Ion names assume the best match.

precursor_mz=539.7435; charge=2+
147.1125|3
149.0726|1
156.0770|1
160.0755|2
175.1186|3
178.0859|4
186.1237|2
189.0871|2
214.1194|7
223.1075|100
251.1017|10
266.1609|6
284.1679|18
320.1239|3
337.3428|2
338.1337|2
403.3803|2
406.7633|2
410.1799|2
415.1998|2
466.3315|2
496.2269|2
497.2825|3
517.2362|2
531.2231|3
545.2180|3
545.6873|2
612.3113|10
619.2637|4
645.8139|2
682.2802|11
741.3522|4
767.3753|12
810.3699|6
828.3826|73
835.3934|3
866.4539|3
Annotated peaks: y1 +K = 147.1125 | y2 +H = 284.1679 | y4 +NV = 497.2825 | y5 +D = 612.3113 | y6 +E = 741.3522 | y7 +S = 828.3826 | y8++ +Y = 496.2269 | b2 +SY = 251.1017 | b3 +S = 338.1337 | y2-H2O = 266.1609 | y7-H2O = 810.3699 | b3-H2O = 320.1239 | a2 = 223.1075 | int(NV-CO) = 186.1237 | int(NV) = 214.1194
Possible sequences: {"SYSEDNVHK": "99%"}
PTMs: none | Error: -0.2 ppm | Matched intensity: 78% | Precursor neutral mass: 1077.472 Da

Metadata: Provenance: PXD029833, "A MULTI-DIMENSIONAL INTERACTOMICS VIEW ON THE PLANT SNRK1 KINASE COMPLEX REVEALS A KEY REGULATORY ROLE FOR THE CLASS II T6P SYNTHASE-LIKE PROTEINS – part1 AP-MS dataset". The sample comes from Arabidopsis thaliana. The proteins underwent trypsin digestion.